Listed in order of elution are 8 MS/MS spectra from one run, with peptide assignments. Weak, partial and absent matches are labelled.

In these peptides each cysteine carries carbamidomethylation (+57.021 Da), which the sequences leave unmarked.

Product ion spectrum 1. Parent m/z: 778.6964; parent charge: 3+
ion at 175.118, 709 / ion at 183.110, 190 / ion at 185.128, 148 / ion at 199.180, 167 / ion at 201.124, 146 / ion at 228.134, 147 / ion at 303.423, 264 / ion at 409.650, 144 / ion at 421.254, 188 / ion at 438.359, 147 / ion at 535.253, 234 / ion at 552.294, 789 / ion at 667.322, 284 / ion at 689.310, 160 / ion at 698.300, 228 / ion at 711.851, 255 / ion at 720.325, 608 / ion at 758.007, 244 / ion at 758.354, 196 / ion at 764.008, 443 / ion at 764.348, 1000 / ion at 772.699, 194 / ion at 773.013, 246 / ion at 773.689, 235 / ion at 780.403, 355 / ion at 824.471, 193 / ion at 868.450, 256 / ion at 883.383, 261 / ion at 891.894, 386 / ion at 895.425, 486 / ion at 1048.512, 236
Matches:
* GVASNYLADRTPGDDIDMFVR with a sodium ion in place of a proton (+21.982 Da) (unlocalised), 40%
Matched peaks:
552.294	y4
175.118	y1
720.325	b14(2+)
895.425	y7
891.894	b17(2+)
780.403	y6
667.322	y5
883.383	b17-NH3(2+)
773.013	precursor-NH3(3+)
535.253	b10(2+)
772.699	precursor-H2O(3+)
421.254	y3
185.128	int. LA
228.134	b3

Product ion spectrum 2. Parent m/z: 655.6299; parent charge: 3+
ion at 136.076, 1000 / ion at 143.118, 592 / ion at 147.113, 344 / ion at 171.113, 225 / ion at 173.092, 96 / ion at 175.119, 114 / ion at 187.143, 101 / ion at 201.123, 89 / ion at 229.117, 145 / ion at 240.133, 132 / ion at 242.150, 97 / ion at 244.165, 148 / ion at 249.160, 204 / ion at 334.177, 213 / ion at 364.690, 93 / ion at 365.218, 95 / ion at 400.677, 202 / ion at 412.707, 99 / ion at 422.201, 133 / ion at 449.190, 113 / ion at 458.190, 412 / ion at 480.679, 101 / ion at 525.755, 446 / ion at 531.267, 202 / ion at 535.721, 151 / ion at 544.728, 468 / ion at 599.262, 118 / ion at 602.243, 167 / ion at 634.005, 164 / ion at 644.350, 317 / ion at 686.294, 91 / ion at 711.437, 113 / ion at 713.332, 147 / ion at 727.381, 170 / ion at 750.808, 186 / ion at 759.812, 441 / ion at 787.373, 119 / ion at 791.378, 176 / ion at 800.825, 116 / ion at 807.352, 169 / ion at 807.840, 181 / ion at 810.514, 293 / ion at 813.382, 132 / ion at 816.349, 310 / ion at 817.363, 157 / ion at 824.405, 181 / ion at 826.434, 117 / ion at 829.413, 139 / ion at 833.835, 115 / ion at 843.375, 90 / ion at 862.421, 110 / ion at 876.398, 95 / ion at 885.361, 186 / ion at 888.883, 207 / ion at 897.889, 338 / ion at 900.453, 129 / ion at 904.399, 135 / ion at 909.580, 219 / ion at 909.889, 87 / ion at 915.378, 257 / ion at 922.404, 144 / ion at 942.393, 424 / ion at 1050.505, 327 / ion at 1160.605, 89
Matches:
* GLYLSIDDPEGMRDAFK with a calcium ion in place of two protons (+37.947 Da); the site is not settled, 90%
Taxon: Bacillus atrophaeus
Matched peaks:
136.076	Imm-Y
143.118	a2
525.755	y9(2+)
759.812	y13(2+)
147.113	y1
897.889	y15(2+)
1050.505	y9
816.349	y14(2+)
915.378	b8
171.113	b2
334.177	b3
888.883	y15-H2O(2+)
750.808	y13-H2O(2+)
824.405	y7
807.840	y14-NH3(2+)
807.352	y14-H2O(2+)
602.243	y10(2+)
229.117	int. ID
800.825	b14(2+)
412.707	y7(2+)
365.218	y3
686.294	int. PEGMRD
201.123	int. LS
909.889	b16(2+)

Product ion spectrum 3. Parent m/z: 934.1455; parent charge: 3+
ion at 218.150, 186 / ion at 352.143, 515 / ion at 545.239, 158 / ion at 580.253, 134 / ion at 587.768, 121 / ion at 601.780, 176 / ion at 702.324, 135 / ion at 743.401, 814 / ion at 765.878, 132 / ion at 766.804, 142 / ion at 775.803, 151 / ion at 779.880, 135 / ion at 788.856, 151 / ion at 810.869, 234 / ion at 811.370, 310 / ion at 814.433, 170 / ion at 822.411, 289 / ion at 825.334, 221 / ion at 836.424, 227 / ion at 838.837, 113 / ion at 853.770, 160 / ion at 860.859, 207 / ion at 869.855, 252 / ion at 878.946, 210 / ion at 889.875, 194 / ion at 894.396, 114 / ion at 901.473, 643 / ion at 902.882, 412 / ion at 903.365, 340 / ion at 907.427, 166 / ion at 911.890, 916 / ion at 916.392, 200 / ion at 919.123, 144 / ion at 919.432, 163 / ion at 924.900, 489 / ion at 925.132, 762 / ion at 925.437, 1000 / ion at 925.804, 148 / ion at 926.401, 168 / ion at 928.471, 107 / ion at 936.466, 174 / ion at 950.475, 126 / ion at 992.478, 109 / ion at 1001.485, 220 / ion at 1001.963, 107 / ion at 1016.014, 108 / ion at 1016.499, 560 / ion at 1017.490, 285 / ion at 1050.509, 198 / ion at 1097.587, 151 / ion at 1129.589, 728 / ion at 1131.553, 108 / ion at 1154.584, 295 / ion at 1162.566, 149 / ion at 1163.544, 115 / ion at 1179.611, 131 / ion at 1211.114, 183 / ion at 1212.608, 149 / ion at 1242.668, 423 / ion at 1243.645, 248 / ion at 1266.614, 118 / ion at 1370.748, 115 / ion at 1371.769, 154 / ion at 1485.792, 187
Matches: no reliable match

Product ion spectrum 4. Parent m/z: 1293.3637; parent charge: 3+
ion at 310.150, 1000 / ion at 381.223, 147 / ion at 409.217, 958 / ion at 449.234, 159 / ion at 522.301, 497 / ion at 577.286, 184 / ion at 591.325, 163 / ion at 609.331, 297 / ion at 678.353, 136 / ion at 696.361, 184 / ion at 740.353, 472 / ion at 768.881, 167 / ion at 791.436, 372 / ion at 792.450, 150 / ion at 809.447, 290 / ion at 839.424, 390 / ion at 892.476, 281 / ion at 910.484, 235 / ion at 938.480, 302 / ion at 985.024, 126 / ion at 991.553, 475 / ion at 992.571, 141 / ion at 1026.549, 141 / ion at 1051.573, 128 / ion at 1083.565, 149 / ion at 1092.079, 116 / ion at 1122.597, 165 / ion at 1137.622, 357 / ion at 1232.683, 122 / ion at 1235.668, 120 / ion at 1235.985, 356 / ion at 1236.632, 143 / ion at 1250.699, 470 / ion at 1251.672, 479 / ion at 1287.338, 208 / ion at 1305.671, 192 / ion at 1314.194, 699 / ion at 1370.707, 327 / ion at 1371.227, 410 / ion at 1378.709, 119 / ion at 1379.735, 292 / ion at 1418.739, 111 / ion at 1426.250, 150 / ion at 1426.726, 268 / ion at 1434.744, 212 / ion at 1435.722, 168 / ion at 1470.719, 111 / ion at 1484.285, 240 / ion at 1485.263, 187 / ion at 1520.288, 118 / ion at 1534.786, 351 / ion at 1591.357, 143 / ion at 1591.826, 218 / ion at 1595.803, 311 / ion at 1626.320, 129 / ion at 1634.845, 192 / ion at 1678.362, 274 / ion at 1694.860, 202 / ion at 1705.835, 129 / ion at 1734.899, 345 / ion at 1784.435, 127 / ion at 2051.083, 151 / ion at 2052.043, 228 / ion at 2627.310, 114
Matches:
* TAHVISSLTVQLPHVQDAATLVTDKEALVVYQTNSK picked at isotope +1, 99%
Explained intensity: 83% | Taxon: Bacillus atrophaeus | Residues whose order the peaks leave open: T1-H3, P13-V15, T20-L21, T23-D24, T33-K36
Matched peaks:
310.150	b3
409.217	b4
1314.194	y24(2+)
522.301	b5
1251.672	y11
991.553	b10-H2O
740.353	y6
1250.699	b12
839.424	y7
791.436	b8-H2O
1137.622	b11
1534.786	y28(2+)
1734.899	y32(2+)
1370.707	y25(2+)
1595.803	y14
938.480	y8
609.331	b6
1379.735	y12
809.447	b8
892.476	b9-H2O
1678.362	y31(2+)
1484.285	y27(2+)
910.484	b9
2052.043	b20-H2O
1434.744	y26(2+)
1287.338	precursor-NH3(3+)
1694.860	y15
1634.845	y30(2+)
1305.671	y24-NH3(2+)
577.286	y5
696.361	b7
1122.597	y10
591.325	b6-H2O
449.234	y4
2051.083	y19
1426.250	y26-NH3(2+)
792.450	b15(2+)
1083.565	y20(2+)
381.223	a4
1591.357	y29(2+)
1026.549	b20-H2O(2+)
678.353	b7-H2O
1626.320	y30-NH3(2+)
1051.573	y9
1784.435	y33(2+)
985.024	b19(2+)
1232.683	b12-H2O
1092.079	b21(2+)
2627.310	y24

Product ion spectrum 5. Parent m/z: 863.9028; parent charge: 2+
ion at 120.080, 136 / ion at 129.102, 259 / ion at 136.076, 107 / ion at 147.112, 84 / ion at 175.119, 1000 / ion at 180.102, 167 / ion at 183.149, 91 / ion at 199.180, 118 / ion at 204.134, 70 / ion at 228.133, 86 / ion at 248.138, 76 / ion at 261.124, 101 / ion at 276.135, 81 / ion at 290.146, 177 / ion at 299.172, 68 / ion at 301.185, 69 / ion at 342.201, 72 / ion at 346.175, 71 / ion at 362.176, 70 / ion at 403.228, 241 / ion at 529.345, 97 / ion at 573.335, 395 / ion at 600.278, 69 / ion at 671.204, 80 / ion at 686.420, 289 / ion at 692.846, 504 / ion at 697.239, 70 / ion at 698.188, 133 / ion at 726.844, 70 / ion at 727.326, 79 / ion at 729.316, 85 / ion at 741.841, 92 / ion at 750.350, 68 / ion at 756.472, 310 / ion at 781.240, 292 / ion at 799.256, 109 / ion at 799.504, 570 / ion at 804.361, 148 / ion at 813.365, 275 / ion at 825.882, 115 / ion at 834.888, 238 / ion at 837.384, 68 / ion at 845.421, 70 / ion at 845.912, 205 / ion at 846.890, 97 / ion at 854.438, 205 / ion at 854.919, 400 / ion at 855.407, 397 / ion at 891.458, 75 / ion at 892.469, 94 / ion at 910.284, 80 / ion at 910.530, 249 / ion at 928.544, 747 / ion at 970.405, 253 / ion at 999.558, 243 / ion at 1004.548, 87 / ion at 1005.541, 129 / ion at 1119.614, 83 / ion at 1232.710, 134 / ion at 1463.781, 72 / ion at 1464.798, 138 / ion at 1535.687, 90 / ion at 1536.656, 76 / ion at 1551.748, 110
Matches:
* QFVQDQELLGILDR, carrying an iron(III) ion in place of three protons (+52.911 Da) at an undetermined site, 90%
Taxon: Bacillus atrophaeus
Matched peaks:
175.119	y1
928.544	y8
799.504	y7
573.335	y5
781.240	b6-H2O
686.420	y6
910.530	y8-H2O
403.228	y3
290.146	y2
120.080	Imm-F
799.256	b6
228.133	int. VQ
276.135	b2
671.204	b5
910.284	b7-H2O
248.138	a2
342.201	int. ILD

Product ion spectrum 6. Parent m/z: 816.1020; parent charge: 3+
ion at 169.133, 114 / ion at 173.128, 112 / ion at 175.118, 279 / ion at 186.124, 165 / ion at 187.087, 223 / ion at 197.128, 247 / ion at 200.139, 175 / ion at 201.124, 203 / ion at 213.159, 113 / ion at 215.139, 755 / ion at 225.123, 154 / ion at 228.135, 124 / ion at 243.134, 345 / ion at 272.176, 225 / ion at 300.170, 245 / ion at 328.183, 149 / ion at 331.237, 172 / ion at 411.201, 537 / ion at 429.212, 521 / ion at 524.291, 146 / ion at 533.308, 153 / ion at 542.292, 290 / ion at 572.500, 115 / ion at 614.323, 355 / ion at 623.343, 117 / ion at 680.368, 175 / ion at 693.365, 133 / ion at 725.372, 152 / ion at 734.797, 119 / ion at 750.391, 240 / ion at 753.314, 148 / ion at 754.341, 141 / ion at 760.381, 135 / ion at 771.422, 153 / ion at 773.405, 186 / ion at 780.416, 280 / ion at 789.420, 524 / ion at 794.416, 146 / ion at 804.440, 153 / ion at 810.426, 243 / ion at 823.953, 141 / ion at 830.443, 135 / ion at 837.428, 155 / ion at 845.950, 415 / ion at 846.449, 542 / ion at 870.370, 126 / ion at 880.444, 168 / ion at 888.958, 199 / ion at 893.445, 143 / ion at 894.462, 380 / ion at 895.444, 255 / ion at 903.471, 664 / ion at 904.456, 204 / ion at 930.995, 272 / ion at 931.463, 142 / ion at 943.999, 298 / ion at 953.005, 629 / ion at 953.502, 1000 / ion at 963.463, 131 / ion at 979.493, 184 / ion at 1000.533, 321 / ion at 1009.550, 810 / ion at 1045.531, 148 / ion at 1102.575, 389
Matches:
* ELWLVDIPAGEEKLNIVGTLAK + a calcium ion in place of two protons (+37.947 Da) (site open), 40%
Matched peaks:
953.502	y18(2+) M+1
1009.550	y19(2+)
215.139	a2
903.471	y17(2+)
953.005	y18(2+)
846.449	y16(2+) M+1
411.201	b3-H2O
789.420	y15(2+)
429.212	b3
845.950	y16(2+)
1102.575	y20(2+)
894.462	y17-H2O(2+)
243.134	b2
1000.533	y19-H2O(2+)
943.999	y18-H2O(2+)
542.292	b4
780.416	y15-H2O(2+)
300.170	int. LW
810.426	precursor-NH3(3+)
272.176	int. LW-CO
201.124	y2-NH3
979.493	b17(2+)
200.139	y2-H2O
331.237	y3
837.428	y16-NH3(2+)
225.123	b2-H2O
524.291	b4-H2O
228.135	int. LN
213.159	int. LV

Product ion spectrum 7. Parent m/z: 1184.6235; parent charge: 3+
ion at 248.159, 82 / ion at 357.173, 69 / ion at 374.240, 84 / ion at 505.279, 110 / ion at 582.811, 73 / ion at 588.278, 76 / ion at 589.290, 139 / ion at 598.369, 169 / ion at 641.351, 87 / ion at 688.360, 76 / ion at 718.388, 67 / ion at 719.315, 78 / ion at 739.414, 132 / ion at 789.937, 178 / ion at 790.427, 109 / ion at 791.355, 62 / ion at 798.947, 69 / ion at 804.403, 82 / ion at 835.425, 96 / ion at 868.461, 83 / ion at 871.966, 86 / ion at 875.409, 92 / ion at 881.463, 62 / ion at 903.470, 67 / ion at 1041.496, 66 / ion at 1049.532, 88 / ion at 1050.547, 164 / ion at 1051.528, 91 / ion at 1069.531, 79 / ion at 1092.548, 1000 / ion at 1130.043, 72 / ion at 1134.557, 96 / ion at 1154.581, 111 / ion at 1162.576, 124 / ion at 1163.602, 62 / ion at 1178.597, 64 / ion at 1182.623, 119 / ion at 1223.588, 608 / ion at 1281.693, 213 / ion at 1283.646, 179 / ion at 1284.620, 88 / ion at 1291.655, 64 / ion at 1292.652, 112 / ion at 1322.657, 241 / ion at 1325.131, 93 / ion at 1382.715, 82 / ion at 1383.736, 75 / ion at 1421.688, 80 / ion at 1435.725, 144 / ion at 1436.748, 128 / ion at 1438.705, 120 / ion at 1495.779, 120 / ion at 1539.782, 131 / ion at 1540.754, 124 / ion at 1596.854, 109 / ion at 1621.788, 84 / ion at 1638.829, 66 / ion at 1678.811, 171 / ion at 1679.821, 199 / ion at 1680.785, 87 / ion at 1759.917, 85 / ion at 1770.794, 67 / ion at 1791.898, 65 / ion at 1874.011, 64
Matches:
* AARPIMVEGGSIVTLTYLGGELVMPNYNVMGVAK picked at isotope +1, 99%
Explained intensity: 60% | Taxon: Bacillus atrophaeus | Residues whose order the peaks leave open: A1-V7, G9-S11, L15-T16, G20-E21, P25-N26, N28-V29, G31-K34
Matched peaks:
1092.548	y10
1223.588	y11
1322.657	y12
1281.693	b13
1679.821	y16 M+1
789.937	b16-H2O(2+)
1678.811	y16
1435.725	y13
739.414	b7
1182.623	b12
505.279	y5
790.427	b16-NH3(2+)
1596.854	b16
1051.528	b11-H2O
1049.532	b21-H2O(2+)
641.351	b13(2+)
871.966	b17-NH3(2+)
1759.917	b17
1621.788	y15
374.240	y4
868.461	b8
1382.715	b14
1069.531	b11
719.315	int. PNYNVM
588.278	int. PNYNV
582.811	b12-H2O(2+)
798.947	b16(2+)
357.173	int. LGGE
718.388	y7
1791.898	y17
1178.597	precursor-NH3(3+)
881.463	y8

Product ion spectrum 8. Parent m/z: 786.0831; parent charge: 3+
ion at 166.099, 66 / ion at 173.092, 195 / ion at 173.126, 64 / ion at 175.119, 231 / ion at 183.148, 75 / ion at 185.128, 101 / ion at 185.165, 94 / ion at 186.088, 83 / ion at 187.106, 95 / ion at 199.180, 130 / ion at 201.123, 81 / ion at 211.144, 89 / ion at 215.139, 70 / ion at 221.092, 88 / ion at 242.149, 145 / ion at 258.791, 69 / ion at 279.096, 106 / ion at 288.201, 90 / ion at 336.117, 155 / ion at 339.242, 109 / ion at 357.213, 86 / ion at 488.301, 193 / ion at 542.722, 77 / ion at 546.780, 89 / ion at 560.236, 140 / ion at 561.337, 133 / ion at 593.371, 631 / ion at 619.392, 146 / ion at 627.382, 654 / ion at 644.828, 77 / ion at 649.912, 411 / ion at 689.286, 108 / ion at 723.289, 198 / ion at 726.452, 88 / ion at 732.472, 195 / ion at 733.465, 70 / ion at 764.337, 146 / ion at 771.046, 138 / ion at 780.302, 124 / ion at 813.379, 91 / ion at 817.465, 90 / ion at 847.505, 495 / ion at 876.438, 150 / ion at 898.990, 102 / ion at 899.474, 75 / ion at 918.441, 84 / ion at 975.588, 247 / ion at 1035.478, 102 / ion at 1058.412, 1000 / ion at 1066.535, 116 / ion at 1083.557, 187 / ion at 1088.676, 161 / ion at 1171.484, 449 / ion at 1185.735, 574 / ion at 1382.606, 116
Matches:
* M(ox)TSE(-h2o)LYGYDLPLKDIALIFR, 55%
* M(ox)TS(-h2o)ELYGYDLPLKDIALIFR, 15%
* M(ox)T(-h2o)SELYGYDLPLKDIALIFR, 15%
Taxon: Bacillus atrophaeus
Matched peaks for the leading candidate:
1058.412	b9
593.371	y10(2+)
1185.735	y10
847.505	y7
1171.484	b10
649.912	y11(2+)
975.588	y8
175.119	y1
723.289	b6
732.472	y6
488.301	y8(2+)
1088.676	y9
336.117	b3
619.392	y5
560.236	b5
279.096	int. YD
898.990	y15(2+)
185.128	int. IA
817.465	y14(2+)
211.144	int. LP
221.092	a2
357.213	int. LKD
183.148	int. LP-CO

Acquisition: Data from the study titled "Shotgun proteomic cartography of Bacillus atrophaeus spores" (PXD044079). The sample derives from Bacillus atrophaeus ATCC 9372. Shotgun proteomics was used to catalogue the proteome of Bacillus atrophaeus spores, a biological indicator used to test decontamination procedures. Four spore protein samples were analysed. Sample details: strain: ATCC 9372; material: spores; extract: SDS-PAGE single band, trypsin digest. Enzyme: trypsin. Run on Q Exactive HF.